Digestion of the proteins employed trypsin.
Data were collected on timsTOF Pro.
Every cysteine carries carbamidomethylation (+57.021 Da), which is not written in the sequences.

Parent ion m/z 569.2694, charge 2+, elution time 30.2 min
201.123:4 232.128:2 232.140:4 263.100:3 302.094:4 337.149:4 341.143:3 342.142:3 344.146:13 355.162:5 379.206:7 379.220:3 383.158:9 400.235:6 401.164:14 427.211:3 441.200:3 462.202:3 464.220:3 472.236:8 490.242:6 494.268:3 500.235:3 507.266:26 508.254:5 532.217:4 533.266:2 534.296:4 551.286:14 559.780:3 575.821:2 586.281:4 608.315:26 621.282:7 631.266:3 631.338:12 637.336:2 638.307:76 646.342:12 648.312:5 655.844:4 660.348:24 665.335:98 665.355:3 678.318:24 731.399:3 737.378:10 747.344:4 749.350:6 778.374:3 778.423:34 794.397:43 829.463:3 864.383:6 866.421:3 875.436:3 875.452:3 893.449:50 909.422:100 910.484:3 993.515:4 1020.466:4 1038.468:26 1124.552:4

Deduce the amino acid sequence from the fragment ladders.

The precursor's neutral mass is 1136.524 Da, given m/z 569.2694 and charge 2+.

y ladder (C-terminus first), start = water + proton (19.018):
y2 232.140: +213.122 = possibly G + R, or N + V (order not shown)
y3 379.206: +147.066 = F
y4 507.266: +128.060 = Q
y5 638.307: +131.041 = M
y6 737.378: +99.071 = V
y7 794.397: +57.019 = G
y8 909.422: +115.025 = D
y9 1038.468: +129.046 = E
Subtract the last y ion from the whole peptide (MH+): 99.06 = V

b ions, from the N-terminus, starting at a proton (1.007):
b(n) 344.146: +343.139 = an unread stretch
b(n) 401.164: +57.018 = G
b(n) 500.235: +99.071 = V

These singly charged ions give only part of the sequence: VEDGVMQF<213.122>.

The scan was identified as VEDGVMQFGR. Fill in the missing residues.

213.122 = GR (calculated 213.123)
Total: 1136.528 Da calculated, 1136.524 Da from the precursor.

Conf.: very strong, 99%
Peak identities: [(909.422, "y8"), (638.307, "y5"), (794.397, "y7"), (1038.468, "y9"), (507.266, "y4"), (401.164, "b4"), (344.146, "b3"), (737.378, "y6"), (383.158, "b4-H2O"), (379.206, "y3"), (621.282, "y5-NH3"), (490.242, "y4-NH3"), (232.140, "y2"), (201.123, "a2"), (500.235, "b5")]
Further peaks fit a co-eluting peptide: GSVDLGGGFTAR [z=2] - b5 472.236, y4 494.268, b7 586.281, y6 608.315, y7 665.335, y8 778.423, y9 893.449